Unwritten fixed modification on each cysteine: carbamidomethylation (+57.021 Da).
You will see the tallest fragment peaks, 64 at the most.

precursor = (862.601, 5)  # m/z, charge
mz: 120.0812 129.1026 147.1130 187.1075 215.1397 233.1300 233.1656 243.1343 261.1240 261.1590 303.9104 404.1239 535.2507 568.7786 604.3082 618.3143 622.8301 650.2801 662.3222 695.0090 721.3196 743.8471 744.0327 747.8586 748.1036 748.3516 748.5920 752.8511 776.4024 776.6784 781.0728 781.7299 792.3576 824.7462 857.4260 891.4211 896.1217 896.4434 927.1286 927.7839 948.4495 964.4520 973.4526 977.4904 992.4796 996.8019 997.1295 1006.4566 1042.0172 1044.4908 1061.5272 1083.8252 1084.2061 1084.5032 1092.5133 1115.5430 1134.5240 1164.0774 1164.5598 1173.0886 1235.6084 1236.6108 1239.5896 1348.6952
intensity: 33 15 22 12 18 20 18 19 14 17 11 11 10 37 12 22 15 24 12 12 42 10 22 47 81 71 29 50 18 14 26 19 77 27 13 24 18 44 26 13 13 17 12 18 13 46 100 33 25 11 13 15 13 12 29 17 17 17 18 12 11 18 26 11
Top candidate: M[Oxidation]IKPFFHSLCDKYSNVVFLEVDVDDCQDVAADCEVK 0.90
Molecular formula: C188H286N46O62S4
Calculated mass: 4307.9524 Da
Matched intensity: 33%
Bonds covered: 15 of 35
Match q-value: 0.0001
Neutral mass: 4307.969 Da
Residues whose order the peaks leave open: M1-I2, K3-V16, V21-D22, V23-C26, C33-V35
Ion assignments: 147.11 [y1+], 535.25 [y4+], 650.28 [y5+], 721.32 [y6+], 792.36 [y7+], 891.42 [y8+], 1006.46 [y9+], 1134.52 [y10+], 261.12 [b2+], 992.48 [b16++], 1042.02 [b17++], 695.01 [b17+++], 1115.54 [b18++], 744.03 [b18+++], 781.73 [b19+++], 1236.61 [b20++], 824.75 [b20+++], 896.12 [b22+++], 129.10 [y1-H2O+], 233.13 [a2+], 404.12 [DCQ internal], 120.08 [Imm-F]

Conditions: Sample species: Mus musculus. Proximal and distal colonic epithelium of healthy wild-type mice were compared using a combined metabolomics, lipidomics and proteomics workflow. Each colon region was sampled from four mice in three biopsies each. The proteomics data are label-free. Proteins were cut into peptides with trypsin. For these measurements the instrument was Q Exactive HF-X and fragmentation was done by HCD.